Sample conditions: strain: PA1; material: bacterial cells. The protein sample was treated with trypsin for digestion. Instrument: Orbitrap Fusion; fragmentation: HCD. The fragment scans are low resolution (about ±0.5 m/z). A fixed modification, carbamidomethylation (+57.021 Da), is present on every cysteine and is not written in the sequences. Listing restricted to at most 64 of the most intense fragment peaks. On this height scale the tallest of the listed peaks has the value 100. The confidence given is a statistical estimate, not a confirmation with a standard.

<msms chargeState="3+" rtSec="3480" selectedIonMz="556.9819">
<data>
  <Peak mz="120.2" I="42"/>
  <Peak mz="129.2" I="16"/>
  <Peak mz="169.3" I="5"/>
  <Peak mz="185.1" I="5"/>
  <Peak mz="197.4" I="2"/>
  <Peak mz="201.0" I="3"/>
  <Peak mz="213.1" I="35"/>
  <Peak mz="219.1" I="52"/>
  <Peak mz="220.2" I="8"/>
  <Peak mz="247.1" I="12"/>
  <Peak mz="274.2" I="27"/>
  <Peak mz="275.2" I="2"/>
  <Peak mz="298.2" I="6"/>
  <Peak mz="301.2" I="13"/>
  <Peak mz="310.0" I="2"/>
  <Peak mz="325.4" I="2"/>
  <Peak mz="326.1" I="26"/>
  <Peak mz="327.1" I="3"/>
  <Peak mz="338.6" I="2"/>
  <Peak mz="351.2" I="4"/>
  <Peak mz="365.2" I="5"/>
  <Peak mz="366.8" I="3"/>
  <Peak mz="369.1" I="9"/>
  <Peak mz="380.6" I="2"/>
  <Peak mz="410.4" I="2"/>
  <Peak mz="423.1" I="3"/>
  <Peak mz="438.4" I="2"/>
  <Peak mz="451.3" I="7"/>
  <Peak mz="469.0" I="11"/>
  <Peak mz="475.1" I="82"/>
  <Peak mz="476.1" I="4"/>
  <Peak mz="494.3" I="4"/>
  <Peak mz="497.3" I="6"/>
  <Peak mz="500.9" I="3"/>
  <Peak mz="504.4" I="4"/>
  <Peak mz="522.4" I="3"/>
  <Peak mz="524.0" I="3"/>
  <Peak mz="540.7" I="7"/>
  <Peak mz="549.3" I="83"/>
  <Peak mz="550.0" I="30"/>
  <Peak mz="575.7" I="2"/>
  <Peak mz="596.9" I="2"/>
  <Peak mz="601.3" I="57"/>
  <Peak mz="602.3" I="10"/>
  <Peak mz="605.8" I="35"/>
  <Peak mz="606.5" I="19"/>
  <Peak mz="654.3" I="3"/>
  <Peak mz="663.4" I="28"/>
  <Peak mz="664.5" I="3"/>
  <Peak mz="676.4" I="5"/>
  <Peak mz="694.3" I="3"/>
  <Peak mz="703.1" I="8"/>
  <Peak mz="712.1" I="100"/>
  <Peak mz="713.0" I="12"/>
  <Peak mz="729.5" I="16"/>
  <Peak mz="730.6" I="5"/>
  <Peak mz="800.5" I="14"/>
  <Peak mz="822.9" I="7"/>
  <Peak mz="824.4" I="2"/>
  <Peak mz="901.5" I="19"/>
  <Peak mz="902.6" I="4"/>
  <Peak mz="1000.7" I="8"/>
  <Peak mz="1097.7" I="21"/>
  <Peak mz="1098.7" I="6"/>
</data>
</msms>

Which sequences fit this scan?
VFPDLPVTAKPTEVR [99%]

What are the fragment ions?
120.2  imm F
219.1  a2
247.1  b2
274.2  y2
301.2  y5(2+) or y8(3+)
326.1  b3-H2O
365.2  y6(2+)
451.3  y8(2+)
475.1  y13(3+)
500.9  y9(2+)
504.4  y4
549.3  y10(2+)
601.3  y5
602.3  y5 iso1
605.8  y11(2+)
663.4  y12(2+)
703.1  y13-H2O(2+)
712.1  y13(2+)
729.5  y6
730.6  y6 iso1
800.5  y7
901.5  y8
902.6  y8 iso1
1000.7  y9
1097.7  y10
1098.7  y10 iso1

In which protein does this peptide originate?
Large ribosomal subunit protein uL16 (rplP, A9W4Q8), residues 68 to 82.

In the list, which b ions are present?
b2.

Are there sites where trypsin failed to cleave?
No site was missed.